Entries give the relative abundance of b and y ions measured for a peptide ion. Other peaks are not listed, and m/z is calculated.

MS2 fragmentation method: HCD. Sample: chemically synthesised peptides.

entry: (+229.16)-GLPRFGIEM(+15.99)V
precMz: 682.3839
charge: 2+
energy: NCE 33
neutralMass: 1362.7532
Mz: [550.33, 623.84, 400.28, 265.12, 287.19, 964.49, 485.81, 400.75, 1099.65, 394.16, 118.09, 653.43, 970.60, 429.26, 711.34, 1077.58]
relInt: [100, 53, 43, 19, 14, 12, 9, 6, 6, 5, 4, 4, 4, 3, 2, 2]
ann: ["b8++", "b9++", "b2+", "y2+", "b1+", "y8+", "b7++", "b5++", "b8+", "y3+", "y1+", "b4+", "b7+", "b6++", "y6+", "y9+"]

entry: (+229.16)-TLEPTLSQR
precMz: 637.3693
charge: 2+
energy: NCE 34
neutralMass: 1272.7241
Mz: [573.34, 701.39, 175.12, 331.22, 444.30, 771.45, 943.52, 884.53, 830.44, 390.21, 971.56, 1099.62, 303.18]
relInt: [100, 88, 62, 46, 29, 25, 21, 17, 12, 8, 8, 8, 4]
ann: ["b3+", "y6+", "y1+", "b1+", "b2+", "b5+", "y8+", "b6+", "y7+", "y3+", "b7+", "b8+", "y2+"]

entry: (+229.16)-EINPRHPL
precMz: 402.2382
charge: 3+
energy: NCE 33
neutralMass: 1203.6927
Mz: [420.25, 229.15, 488.78, 586.34, 359.21, 472.30, 619.37, 839.49, 310.19, 366.21, 733.41]
relInt: [100, 57, 51, 21, 17, 13, 7, 5, 3, 2, 1]
ann: ["b5++", "y2+", "b6++", "b3+", "b1+", "b2+", "y5+", "b5+", "y5++", "y3+", "y6+"]